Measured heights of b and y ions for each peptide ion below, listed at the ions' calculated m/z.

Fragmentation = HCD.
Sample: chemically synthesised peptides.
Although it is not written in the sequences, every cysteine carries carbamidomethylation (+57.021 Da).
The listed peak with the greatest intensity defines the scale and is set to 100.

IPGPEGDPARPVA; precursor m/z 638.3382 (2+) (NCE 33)
211.144	6	b2
268.166	2	b3
286.176	5	y3
442.277	1	y4
495.754	3	b10^2+
504.759	25	y10^2+
533.270	9	y11^2+
581.796	100	y12^2+
593.814	1	b12^2+
610.367	51	y6
666.309	6	b7
725.394	3	y7
782.416	12	y8
911.458	5	y9
1008.511	5	y10
1065.532	19	y11
1162.585	3	y12

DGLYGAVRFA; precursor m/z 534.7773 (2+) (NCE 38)
173.056	9	b2
237.123	2	y2
286.140	22	b3
393.224	7	y3
492.293	12	y4
563.330	13	y5
620.352	100	y6
783.415	77	y7
832.431	2	b8
896.499	2	y8

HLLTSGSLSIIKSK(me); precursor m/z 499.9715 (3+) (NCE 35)
161.128	5	y1
245.173	4	y4^2+
248.160	25	y2
251.150	53	b2
301.715	8	y5^2+
345.231	11	y6^2+
348.687	3	b7^2+
364.234	14	b3
376.255	42	y3
401.773	5	y7^2+
445.289	2	y8^2+
448.745	2	b9^2+
465.282	9	b4
473.800	3	y9^2+
489.340	70	y4
517.316	4	y10^2+
552.314	6	b5
567.840	4	y11^2+
602.424	34	y5
609.336	25	b6
624.382	3	y12^2+
669.393	1	b13^2+
689.456	100	y6
696.367	45	b7
802.540	11	y7
809.452	5	b8
889.572	4	y8
896.484	6	b9
946.593	8	y9
1033.625	9	y10
1134.673	5	y11

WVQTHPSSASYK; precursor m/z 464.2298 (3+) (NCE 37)
147.113	43	y1
199.108	1	y3^2+
286.155	7	b2
310.176	24	y2
370.185	18	y7^2+
397.208	23	y3
414.214	2	b3
438.714	12	y8^2+
468.245	9	y4
489.238	4	y9^2+
553.267	2	y10^2+
555.277	20	y5
602.801	4	y11^2+
642.309	35	y6
739.362	100	y7
876.421	7	y8
977.469	9	y9

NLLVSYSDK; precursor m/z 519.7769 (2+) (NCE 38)
147.113	57	y1
228.134	78	b2
262.140	44	y2
341.218	49	b3
349.172	93	y3
440.287	3	b4
512.235	41	y4
599.267	100	y5
698.336	79	y6
811.420	62	y7
924.504	2	y8